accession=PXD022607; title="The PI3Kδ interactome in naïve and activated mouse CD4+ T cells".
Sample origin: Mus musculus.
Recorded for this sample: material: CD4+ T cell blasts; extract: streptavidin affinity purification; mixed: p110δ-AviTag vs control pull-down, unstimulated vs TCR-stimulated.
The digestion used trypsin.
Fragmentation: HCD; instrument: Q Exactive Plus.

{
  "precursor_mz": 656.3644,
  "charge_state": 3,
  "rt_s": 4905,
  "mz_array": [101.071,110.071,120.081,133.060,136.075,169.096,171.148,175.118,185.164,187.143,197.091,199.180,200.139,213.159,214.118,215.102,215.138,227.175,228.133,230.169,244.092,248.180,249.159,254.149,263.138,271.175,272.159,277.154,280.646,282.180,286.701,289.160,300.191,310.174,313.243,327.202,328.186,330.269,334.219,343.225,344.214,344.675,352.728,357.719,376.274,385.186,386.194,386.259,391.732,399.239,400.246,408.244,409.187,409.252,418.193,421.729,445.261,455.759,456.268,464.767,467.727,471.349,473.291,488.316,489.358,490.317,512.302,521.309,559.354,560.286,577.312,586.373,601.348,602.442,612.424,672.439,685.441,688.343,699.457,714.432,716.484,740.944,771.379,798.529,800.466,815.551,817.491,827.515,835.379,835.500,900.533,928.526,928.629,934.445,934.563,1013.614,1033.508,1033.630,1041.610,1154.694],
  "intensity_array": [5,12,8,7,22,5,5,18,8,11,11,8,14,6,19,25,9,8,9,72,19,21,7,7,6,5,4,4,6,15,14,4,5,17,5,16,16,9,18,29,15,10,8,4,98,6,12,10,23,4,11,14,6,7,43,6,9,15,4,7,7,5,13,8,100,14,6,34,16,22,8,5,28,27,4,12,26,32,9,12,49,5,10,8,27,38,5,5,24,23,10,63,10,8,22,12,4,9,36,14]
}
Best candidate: [TMT6plex]-TNDQM[Oxidation]VVVYLASLIR
Confidence: 0.99
Error: -2.4 ppm; Backbone bonds with an ion: 11 of 14; Species: Mus musculus; Neutral mass: 1966.071 Da
Peak labels:
Imm-Q	101.07
Imm-Y	136.08
y1+	175.12
cleaved tag	230.17
y2-NH3+	271.18
y7-H2O++	409.25
b2+	445.26
y4+	488.32
y5+	559.35
b3+	560.29
y6+	672.44
b4+	688.34
b5-CH4SO+	771.38
y7-H2O+	817.49
b5+	835.38
y7+	835.50
b6+	934.45
y8+	934.56
b7+	1033.51
y9+	1033.63